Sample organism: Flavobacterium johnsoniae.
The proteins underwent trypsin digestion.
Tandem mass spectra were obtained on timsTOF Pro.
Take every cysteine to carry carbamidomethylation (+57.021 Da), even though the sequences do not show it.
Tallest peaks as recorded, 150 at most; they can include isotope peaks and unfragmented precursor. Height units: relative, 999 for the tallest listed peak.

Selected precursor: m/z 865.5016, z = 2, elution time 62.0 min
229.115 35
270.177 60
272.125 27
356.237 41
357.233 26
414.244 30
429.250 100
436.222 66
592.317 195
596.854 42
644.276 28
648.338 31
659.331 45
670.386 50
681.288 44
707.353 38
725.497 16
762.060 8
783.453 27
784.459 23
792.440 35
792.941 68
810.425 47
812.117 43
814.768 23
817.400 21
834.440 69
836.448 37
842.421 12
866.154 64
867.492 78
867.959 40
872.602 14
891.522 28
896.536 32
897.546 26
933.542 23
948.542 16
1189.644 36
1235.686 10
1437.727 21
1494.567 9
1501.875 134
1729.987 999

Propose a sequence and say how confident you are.
LDAIKEILKNYPNAK [near certain]

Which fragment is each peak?
592.317 (y5), 1501.875 (y13), 429.250 (y4), 834.440 (y7), 670.386 (b6), 1189.644 (y10), 229.115 (b2), 792.440 (b14(2+)), 896.536 (b8), 783.453 (b7), 897.546 (b8 13C), 784.459 (b7 13C), 817.400 (y7-NH3)

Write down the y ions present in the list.
y4, y5, y7, y10 and y13.

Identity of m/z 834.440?
m/z 834.440 represents y7, namely the last 7 residues (KNYPNAK), charge 1+.